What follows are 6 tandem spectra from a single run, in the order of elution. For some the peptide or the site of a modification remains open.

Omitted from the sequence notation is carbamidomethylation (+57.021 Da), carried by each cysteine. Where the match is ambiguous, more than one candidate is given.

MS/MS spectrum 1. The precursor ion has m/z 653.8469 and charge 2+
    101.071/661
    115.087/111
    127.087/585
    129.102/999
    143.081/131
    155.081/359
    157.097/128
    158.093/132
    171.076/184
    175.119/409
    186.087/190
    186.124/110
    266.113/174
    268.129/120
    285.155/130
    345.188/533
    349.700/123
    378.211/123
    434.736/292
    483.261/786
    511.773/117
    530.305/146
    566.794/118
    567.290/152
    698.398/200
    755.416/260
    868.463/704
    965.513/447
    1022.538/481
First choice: GVQGPP[Oxidation]GPAGKP[Oxidation]GR
Certainty: 0.75
Precursor neutral mass: 1305.679 Da
Interpreted peaks:
y1: 175.12
y3: 345.19
y5: 530.31
y7: 698.40
y7^2+: 349.70
y8: 755.42
y8^2+: 378.21
y9: 868.46
y9^2+: 434.74
y10: 965.51
y10^2+: 483.26
y11: 1022.54
y11^2+: 511.77
b2: 157.10
b3: 285.16
b13^2+: 566.79
y1-NH3: 158.09
y12-NH3^2+: 567.29
b3-NH3: 268.13
a2: 129.10
internal GP-CO: 127.09
internal P[Oxidation]G-CO: 143.08
internal GP: 155.08
internal P[Oxidation]G: 171.08
internal QG: 186.09
internal GK: 186.12
imm Q: 101.07

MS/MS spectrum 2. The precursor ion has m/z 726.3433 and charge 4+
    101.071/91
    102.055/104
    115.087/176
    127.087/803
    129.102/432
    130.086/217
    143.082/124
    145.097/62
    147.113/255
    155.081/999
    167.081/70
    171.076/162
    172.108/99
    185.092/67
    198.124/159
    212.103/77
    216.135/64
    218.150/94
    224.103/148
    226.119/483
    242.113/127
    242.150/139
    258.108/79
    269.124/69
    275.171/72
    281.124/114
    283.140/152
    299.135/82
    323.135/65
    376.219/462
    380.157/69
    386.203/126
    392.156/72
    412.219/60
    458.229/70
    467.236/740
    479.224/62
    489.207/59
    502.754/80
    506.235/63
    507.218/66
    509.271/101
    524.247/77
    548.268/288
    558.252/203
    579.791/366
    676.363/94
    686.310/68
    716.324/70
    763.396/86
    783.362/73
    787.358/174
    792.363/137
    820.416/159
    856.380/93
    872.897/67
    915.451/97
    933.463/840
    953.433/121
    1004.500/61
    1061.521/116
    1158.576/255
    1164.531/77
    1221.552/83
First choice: GPSGPQGPGGPP[Oxidation]GP[Oxidation]KGNSGEPGAP[Oxidation]GSKGDTGAK
Certainty: 0.25
Other contenders: GPSGPQGPGGP[Oxidation]P[Oxidation]GPKGNSGEPGAP[Oxidation]GSKGDTGAK (0.25); GPSGPQGP[Oxidation]GGPP[Oxidation]GPKGNSGEPGAP[Oxidation]GSKGDTGAK (0.20)
Precursor neutral mass: 2901.344 Da
Interpreted peaks for the leading candidate:
y1: 147.11
y2: 218.15
y3: 275.17
y4: 376.22
y6: 548.27
y7: 676.36
y8: 763.40
y9: 820.42
y10: 933.46
y10^2+: 467.24
y11: 1004.50
y11^2+: 502.75
y12: 1061.52
y13: 1158.58
y13^2+: 579.79
b2: 155.08
b3: 242.11
b4: 299.14
b6: 524.25
b10: 792.36
b20^2+: 872.90
y1-H2O: 129.10
y1-NH3: 130.09
y10-H2O: 915.45
y10-H2O^2+: 458.23
b3-H2O: 224.10
b4-H2O: 281.12
b6-H2O: 506.24
b6-NH3: 507.22
a2: 127.09
internal P[Oxidation]G-CO: 143.08
internal PS-H2O: 167.08
internal P[Oxidation]G: 171.08
internal PS: 185.09
internal PQ-CO: 198.12
internal GPG: 212.10
internal SK: 216.14
internal PQ: 226.12
internal P[Oxidation]K: 242.15
internal P[Oxidation]GS: 258.11
internal GPGG: 269.12
internal GPQ: 283.14
internal P[Oxidation]GSK: 386.20
internal P[Oxidation]GP[Oxidation]K: 412.22
internal PGGPP[Oxidation]G: 479.22
internal PP[Oxidation]GP[Oxidation]K: 509.27
internal P[Oxidation]GSKGD: 558.25
imm Q: 101.07
imm E: 102.06

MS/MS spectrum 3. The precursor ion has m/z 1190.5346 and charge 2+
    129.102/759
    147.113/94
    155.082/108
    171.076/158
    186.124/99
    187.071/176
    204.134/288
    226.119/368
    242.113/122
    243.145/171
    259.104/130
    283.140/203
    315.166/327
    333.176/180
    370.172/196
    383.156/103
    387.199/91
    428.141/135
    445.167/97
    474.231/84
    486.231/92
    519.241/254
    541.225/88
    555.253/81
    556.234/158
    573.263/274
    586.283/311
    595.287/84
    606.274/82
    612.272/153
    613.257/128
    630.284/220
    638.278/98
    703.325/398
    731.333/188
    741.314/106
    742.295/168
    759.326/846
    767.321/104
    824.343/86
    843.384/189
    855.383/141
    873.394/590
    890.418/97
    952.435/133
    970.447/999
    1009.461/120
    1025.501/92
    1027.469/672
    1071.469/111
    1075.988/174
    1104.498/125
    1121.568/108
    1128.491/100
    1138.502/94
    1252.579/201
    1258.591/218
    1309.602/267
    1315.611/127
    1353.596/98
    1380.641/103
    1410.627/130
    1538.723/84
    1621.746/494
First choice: GESGNKGEPGSAGPQGPP[Oxidation]GPSGEEGK
Certainty: 0.75
Precursor neutral mass: 2379.055 Da
Interpreted peaks:
y1: 147.11
y2: 204.13
y3: 333.18
y5: 519.24
y6: 606.27
y7: 703.33
y9: 873.39
y10: 970.45
y11: 1027.47
y13: 1252.58
y14: 1309.60
y15: 1380.64
y18: 1621.75
b2: 187.07
b5: 445.17
b6: 573.26
b7: 630.28
b8: 759.33
b12: 1071.47
b13: 1128.49
b15: 1353.60
b16: 1410.63
y1-H2O: 129.10
y2-H2O: 186.12
y3-H2O: 315.17
y9-H2O: 855.38
y10-H2O: 952.44
y11-H2O: 1009.46
y12-NH3: 1138.50
b5-NH3: 428.14
b6-H2O: 555.25
b6-NH3: 556.23
b7-H2O: 612.27
b7-NH3: 613.26
b8-H2O: 741.31
b8-NH3: 742.30
a8: 731.33
internal PG: 155.08
internal P[Oxidation]G: 171.08
internal PQ: 226.12
internal PGS: 242.11
internal NK: 243.15
internal SGN: 259.10
internal GPQ: 283.14
internal PGSAG: 370.17
internal SGNK: 387.20
internal P[Oxidation]GPSGE: 541.23

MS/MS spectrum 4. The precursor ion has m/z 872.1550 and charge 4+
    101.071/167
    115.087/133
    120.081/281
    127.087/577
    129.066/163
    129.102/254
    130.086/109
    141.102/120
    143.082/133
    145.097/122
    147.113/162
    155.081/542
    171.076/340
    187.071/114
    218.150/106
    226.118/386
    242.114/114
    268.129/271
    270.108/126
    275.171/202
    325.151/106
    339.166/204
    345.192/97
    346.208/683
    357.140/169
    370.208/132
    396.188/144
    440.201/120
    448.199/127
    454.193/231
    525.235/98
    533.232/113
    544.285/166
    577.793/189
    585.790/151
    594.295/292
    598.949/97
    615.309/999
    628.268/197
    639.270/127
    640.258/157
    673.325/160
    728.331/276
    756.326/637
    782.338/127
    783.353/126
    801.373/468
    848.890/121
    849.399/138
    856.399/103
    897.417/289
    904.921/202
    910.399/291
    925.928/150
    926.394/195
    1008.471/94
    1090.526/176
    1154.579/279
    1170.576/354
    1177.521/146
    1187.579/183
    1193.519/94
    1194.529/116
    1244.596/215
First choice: GAP[Oxidation]GDRGEPGPP[Oxidation]GPAGFAGPP[Oxidation]GADGQP[Oxidation]GAKGEPGDAGAK
Certainty: 0.20
Other contenders: GAP[Oxidation]GDRGEP[Oxidation]GPPGPAGFAGPP[Oxidation]GADGQP[Oxidation]GAKGEPGDAGAK (0.15)
Precursor neutral mass: 3484.591 Da
Interpreted peaks for the leading candidate:
y1: 147.11
y2: 218.15
y3: 275.17
y4: 346.21
y7: 615.31
y9: 801.37
y13: 1170.58
y13^2+: 585.79
y19^2+: 856.40
y20^2+: 904.92
b2: 129.07
b3: 242.11
b8: 756.33
b10: 910.40
b13: 1177.52
b23^2+: 1008.47
y1-H2O: 129.10
y1-NH3: 130.09
a2: 101.07
a8: 728.33
internal GPA: 226.12
internal GPP[Oxidation]: 268.13
internal PGD: 270.11
internal GPP[Oxidation]G: 325.15
internal P[Oxidation]GPA: 339.17
internal AP[Oxidation]GD: 357.14
internal P[Oxidation]GAK: 370.21
internal P[Oxidation]GPAG: 396.19
internal PP[Oxidation]GAD: 454.19
internal P[Oxidation]GDRGE: 628.27
imm F: 120.08

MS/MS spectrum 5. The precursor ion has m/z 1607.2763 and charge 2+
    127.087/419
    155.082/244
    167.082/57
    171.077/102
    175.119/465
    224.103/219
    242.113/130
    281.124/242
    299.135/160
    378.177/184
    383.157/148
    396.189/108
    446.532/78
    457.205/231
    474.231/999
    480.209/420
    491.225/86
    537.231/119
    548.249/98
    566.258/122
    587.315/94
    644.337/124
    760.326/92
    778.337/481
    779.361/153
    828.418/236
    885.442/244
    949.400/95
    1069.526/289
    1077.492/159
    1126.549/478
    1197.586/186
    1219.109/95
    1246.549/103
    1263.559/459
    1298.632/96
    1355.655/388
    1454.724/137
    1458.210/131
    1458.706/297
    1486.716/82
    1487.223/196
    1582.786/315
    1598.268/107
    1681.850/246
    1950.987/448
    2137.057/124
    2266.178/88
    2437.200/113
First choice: GPSGPP[Oxidation]GPDGNKGEP[Oxidation]GVVGAVGTAGPSGPSGLP[Oxidation]GER
Certainty: 0.75
Precursor neutral mass: 3212.538 Da
Interpreted peaks:
y1: 175.12
y4: 474.23
y5: 587.32
y6: 644.34
y8: 828.42
y9: 885.44
y11: 1069.53
y12: 1126.55
y13: 1197.59
y14: 1298.63
y15: 1355.66
y16: 1454.72
y18: 1582.79
y19: 1681.85
y22: 1950.99
y24: 2137.06
y32^2+: 1458.21
y33^2+: 1486.72
b2: 155.08
b3: 242.11
b4: 299.14
b5: 396.19
b7: 566.26
b9: 778.34
b11: 949.40
b12: 1077.49
b14: 1263.56
y4-NH3: 457.21
b3-H2O: 224.10
b4-H2O: 281.12
b5-H2O: 378.18
b6-H2O: 491.23
b7-H2O: 548.25
b9-H2O: 760.33
a2: 127.09
prec-H2O^2+: 1598.27
internal P[Oxidation]G: 171.08
internal P[Oxidation]GPD: 383.16
internal PP[Oxidation]GPD: 480.21
internal PP[Oxidation]GPDG: 537.23
y32^2+ iso1: 1458.71
y33^2+ iso1: 1487.22

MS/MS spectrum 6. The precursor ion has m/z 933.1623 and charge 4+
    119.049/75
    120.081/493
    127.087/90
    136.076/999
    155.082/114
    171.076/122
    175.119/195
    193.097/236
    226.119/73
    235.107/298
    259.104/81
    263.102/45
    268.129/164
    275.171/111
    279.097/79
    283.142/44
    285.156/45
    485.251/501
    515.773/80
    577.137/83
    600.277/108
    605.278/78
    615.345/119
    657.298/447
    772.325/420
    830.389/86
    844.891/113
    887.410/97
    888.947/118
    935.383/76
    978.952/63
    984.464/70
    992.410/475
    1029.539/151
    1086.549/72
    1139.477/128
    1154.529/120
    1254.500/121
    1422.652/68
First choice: GPQGHQGPAGPP[Oxidation]GPP[Oxidation]GPP[Oxidation]GP[Oxidation]PGVSGGGYDFGYDGDFYR
Certainty: 0.15
Other contenders: GPQGHQGPAGPP[Oxidation]GP[Oxidation]P[Oxidation]GPPGPP[Oxidation]GVSGGGYDFGYDGDFYR (0.15)
Precursor neutral mass: 3728.620 Da
Interpreted peaks for the leading candidate:
y1: 175.12
y3: 485.25
y4: 600.28
y5: 657.30
y6: 772.33
y7: 935.38
y8: 992.41
y9: 1139.48
y10: 1254.50
b2: 155.08
b3: 283.14
b6: 605.28
b9: 830.39
b10: 887.41
b11: 984.46
b13: 1154.53
b19^2+: 844.89
a2: 127.09
internal P[Oxidation]G: 171.08
internal PQ: 226.12
internal DF-CO: 235.11
internal SGGG: 259.10
internal DF: 263.10
internal GPP[Oxidation]: 268.13
internal YD: 279.10
imm F: 120.08
imm Y: 136.08

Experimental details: The sample material stems from Homo sapiens. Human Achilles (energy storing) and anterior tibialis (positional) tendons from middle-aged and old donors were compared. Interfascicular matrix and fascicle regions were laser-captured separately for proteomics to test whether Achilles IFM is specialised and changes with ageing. Laser capture microdissection of IFM or fascicle from 8 µm longitudinal sections, in-solution tryptic digestion, nanoLC (Ultimate 3000) on Q Exactive Orbitrap MS/MS. Sample details: material: anterior tibialis tendon; extract: fascicle (laser capture). Proteins were cut into peptides with trypsin. Measurements were performed with Q Exactive as the instrument.